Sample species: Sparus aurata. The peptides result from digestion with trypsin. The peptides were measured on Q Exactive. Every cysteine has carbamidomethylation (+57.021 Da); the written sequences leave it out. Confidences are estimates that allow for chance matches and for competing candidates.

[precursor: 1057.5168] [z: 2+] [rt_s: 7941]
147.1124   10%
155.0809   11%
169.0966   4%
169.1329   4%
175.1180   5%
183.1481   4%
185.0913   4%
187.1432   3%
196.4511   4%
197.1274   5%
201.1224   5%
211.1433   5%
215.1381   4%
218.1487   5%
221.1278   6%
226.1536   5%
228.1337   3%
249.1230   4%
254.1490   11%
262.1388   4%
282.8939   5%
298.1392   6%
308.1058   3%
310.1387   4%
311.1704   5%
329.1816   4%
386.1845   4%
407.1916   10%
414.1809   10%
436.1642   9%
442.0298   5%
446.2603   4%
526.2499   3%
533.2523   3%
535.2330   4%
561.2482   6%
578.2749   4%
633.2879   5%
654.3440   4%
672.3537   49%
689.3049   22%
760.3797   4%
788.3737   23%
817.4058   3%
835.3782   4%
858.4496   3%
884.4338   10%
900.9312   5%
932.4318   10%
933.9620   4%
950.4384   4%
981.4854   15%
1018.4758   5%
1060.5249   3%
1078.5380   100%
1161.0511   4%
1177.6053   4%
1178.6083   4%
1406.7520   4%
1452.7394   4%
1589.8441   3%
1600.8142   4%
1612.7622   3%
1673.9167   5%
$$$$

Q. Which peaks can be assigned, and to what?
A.
147.1124  y1 +K
262.1388  y2 +D
446.2603  y4 +AI
672.3537  y6 +PE
884.4338  y8 +PD
981.4854  y9 +P
1078.5380  y10 +P
1177.6053  y11 +V
1452.7394  y13 +FQ
1612.7622  y14 +C
249.1230  b2 +TF
654.3440  y6-H2O
1060.5249  y10-H2O
1018.4758  b9-H2O
221.1278  a2
155.0809  internal PG
169.1329  internal VP-CO
197.1274  internal VP
228.1337  internal QV
254.1490  internal PGV
298.1392  internal PEA
308.1058  internal CF
310.1387  internal PPD
407.1916  internal PPPD
414.1809  internal PGVC
436.1642  internal CFQ
526.2499  internal PEAID
535.2330  internal VCFQ
561.2482  internal PGVCF
633.2879  internal PPPDPE
689.3049  internal PGVCFQ
1178.6083  y11 M+1

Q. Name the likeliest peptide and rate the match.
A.
1. TFPGVCFQVPPPDPEAIDK (near certain)

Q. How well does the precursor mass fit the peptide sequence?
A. Theory gives m/z 1057.5168; the error is then 0.0 ppm.

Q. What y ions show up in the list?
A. y1, y2, y4, y6, y8, y9, y10, y11, y13 and y14.

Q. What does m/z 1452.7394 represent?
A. The ion y13 accounts for m/z 1452.7394: the last 13 residues (FQVPPPDPEAIDK), charge 1+.

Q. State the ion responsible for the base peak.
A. m/z 1078.5380 represents y10, namely the last 10 residues (PPPDPEAIDK), charge 1+.